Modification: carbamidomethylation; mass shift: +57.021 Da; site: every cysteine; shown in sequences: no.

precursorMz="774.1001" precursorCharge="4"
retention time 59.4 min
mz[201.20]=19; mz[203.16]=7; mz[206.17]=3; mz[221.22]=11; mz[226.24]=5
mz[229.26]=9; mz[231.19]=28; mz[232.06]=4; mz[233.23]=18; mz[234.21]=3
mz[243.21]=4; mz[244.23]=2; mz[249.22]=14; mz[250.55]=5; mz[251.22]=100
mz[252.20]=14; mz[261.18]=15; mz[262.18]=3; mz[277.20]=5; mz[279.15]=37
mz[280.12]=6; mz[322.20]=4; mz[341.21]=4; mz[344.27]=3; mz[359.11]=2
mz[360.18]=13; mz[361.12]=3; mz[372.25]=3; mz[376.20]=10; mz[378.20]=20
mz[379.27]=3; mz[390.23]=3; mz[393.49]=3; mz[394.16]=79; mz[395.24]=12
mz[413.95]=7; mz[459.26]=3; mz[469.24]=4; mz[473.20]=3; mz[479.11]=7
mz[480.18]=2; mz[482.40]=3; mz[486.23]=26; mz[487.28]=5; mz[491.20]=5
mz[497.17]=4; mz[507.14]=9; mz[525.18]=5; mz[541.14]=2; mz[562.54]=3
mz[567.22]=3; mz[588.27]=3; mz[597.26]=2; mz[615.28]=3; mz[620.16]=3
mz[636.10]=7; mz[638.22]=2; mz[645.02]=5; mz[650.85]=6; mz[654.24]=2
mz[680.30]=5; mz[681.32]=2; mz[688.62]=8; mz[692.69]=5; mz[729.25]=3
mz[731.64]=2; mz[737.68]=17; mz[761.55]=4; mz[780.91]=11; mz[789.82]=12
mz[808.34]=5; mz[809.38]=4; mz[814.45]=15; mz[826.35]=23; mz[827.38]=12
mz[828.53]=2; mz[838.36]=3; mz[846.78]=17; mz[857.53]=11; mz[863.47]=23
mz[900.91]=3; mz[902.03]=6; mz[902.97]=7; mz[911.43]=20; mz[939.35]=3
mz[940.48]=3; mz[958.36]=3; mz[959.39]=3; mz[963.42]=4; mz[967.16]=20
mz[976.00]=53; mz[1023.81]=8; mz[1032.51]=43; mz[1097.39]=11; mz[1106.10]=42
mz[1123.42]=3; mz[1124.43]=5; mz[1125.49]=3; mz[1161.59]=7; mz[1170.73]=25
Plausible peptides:
1. DYDIFTEFIEENGHIFCHPNEPQNK, probability 99%
Formula: C138H193N35O45S
Monoisotopic mass: 3092.3611 Da
Share of listed intensity explained: 43%
Bonds covered: 13 of 24
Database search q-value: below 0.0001
From protein: Uncharacterized protein YfmG (yfmG, O34722)
Precursor neutral mass: 3092.371 Da
Annotated peaks: 261.18 (y2) | 486.23 (y4) | 615.28 (y5) | 826.35 (y7) | 963.42 (y8) | 1123.42 (y9) | 789.82 (y13(2+)) | 737.68 (y18(3+)) | 814.45 (y20(3+)) | 863.47 (y21(3+)) | 279.15 (b2) | 394.16 (b3) | 507.14 (b4) | 654.24 (b5) | 378.20 (b6(2+)) | 243.21 (y2-18) | 372.25 (y3-17) | 469.24 (y4-17) | 376.20 (b3-18) | 251.22 (a2) | 846.78 (y14(2+) or b14-18(2+)) | 395.24 (b3 isotope) | 487.28 (y4 isotope) | 827.38 (y7 isotope)

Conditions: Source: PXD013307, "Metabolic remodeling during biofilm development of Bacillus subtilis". Sampled organism(s): Bacillus subtilis subsp. subtilis NCIB 3610 = ATCC 6051 = DSM 10. Recorded for this sample: strain: NCIB 3610; material: pellicle biofilm cells; time: 32 h. Proteins were subjected to digestion with trypsin. Fragment ions were generated by HCD. Expect fragment mass errors of up to 0.5 m/z.